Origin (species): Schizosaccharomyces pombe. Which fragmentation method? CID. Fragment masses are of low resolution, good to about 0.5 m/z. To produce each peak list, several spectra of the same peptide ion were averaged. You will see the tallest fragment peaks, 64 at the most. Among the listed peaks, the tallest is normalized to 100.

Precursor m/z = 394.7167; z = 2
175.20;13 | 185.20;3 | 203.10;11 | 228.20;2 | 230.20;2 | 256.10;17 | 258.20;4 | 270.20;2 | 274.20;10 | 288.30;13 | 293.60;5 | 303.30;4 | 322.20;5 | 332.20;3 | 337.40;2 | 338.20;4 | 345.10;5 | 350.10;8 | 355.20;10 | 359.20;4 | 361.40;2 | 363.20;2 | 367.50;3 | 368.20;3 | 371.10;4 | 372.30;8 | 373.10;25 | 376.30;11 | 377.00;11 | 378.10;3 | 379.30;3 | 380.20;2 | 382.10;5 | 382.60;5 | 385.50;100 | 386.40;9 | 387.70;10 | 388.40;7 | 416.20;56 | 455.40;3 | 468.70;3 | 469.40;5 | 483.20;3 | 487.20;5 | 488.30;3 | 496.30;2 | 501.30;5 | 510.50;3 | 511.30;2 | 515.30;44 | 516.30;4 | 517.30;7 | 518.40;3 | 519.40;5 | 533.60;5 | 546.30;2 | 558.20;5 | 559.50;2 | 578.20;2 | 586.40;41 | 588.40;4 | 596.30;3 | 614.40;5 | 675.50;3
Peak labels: {"288.30": "y2", "416.20": "y3", "515.30": "y4", "586.40": "y5", "203.10": "b2", "274.20": "b3", "373.10": "b4", "501.30": "b5", "614.40": "b6", "256.10": "b3-H2O", "355.20": "b4-H2O", "483.20": "b5-H2O", "596.30": "b6-H2O", "175.20": "y1 or a2", "385.50": "parent-H2O++", "516.30": "y4 M+1"}
Assignment: DSAVQLR
Confidence: very high, 99%
Modified residues: none; Formula: C32H57N11O12; Calculated mass: 787.4188 Da; Explained intensity: 64%; Bonds covered: 5 of 6